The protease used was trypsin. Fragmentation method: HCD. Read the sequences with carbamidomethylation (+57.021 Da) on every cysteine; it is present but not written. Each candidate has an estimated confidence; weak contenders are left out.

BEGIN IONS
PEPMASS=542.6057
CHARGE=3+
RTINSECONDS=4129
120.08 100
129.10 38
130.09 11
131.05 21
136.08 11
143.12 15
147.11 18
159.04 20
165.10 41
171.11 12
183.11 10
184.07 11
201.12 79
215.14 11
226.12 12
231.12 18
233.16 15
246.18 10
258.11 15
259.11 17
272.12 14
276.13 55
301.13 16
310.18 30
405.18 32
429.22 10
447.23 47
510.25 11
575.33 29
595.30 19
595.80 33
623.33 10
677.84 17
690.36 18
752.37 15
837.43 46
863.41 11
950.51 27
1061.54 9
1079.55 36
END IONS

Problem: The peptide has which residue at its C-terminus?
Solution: Lysine (K).

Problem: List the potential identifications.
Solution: [+43.0058]-DIFQEIFDKHYK
How sure: very strong

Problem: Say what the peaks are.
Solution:
y1	147.11
y2	310.18
y3	447.23
y4	575.33
y5	690.36
y6	837.43
y7	950.51
y8	1079.55
y10++	677.84
b1	159.04
b2	272.12
y1-H2O	129.10
y1-NH3	130.09
y3-H2O	429.22
y8-H2O	1061.54
y9-H2O++	595.30
y9-NH3++	595.80
a1	131.05
QE internal	258.11
FQ internal	276.13
HY internal	301.13
FQE internal	405.18
Imm-F	120.08
Imm-Y	136.08